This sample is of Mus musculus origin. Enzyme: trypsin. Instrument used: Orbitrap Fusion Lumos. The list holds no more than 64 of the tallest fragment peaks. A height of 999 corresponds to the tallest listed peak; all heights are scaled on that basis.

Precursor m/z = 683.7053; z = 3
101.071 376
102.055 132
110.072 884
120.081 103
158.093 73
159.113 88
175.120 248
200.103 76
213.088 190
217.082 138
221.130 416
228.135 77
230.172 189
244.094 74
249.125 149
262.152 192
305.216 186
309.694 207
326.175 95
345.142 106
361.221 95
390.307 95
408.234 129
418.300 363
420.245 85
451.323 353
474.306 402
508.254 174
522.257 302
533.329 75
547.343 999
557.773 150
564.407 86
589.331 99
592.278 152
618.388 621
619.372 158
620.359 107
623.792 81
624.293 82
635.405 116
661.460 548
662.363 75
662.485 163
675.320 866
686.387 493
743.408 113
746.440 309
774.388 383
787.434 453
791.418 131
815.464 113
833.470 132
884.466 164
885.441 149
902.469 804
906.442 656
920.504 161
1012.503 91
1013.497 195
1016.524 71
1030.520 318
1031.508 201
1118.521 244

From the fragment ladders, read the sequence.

Since the precursor at m/z 683.7053 has charge 3+, its neutral mass is 2048.094 Da.

Reading from the C-terminal end, the y series starts at water plus a proton (19.018):
y1 175.120: +156.102 = R
y2 262.152: +87.032 = S
y3 361.221: +99.069 = V
y4 474.306: +113.085 = L/I
y5 589.331: +115.025 = D
y6 686.387: +97.056 = P
y7 787.434: +101.047 = T
y8 902.469: +115.035 = D
y9 1030.520: +128.051 = Q
Interval from the last y ion to the full peptide (MH+): 1018.58 = a gap of unknown composition

b ions: N-terminus first, starting mass one proton (1.007):
b1 418.300: +417.293 = L/I with the terminal +304.21
b2 547.343: +129.043 = E
b4 746.440: +199.097 = a gap that may be A + Q (this step gives no order)
b5 833.470: +87.030 = S
b6 920.504: +87.034 = S

b 920.504 plus y 1030.520 differs from the neutral mass plus two protons by 99.08 = V

That gives [TMTpro]-LE[199.097]SSVQDTPDLVSR; these steps do not settle the rest. Leu and Ile weigh the same, so both are written L.

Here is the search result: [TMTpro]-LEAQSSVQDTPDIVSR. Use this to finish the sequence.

AQ accounts for the 199.097 gap (calc. 199.096).
Whole peptide: calculated 2048.071 Da, measured 2048.094.

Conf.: highly likely
Identified fragments: 101.071 imm(Q), 102.055 imm(E), 158.093 y1-NH3, 175.120 y1, 200.103 internal AQ, 213.088 internal PD, 217.082 internal DT, 228.135 internal VQ, 244.094 internal QD, 262.152 y2, 305.216 cleaved tag, 326.175 internal PDI, 345.142 internal QDT, 361.221 y3, 390.307 a1, 418.300 b1, 474.306 y4, 547.343 b2, 589.331 y5, 686.387 y6, 746.440 b4, 787.434 y7, 815.464 b5-H2O, 833.470 b5, 885.441 y8-NH3, 902.469 y8, 920.504 b6, 1012.503 y9-H2O, 1013.497 y9-NH3, 1030.520 y9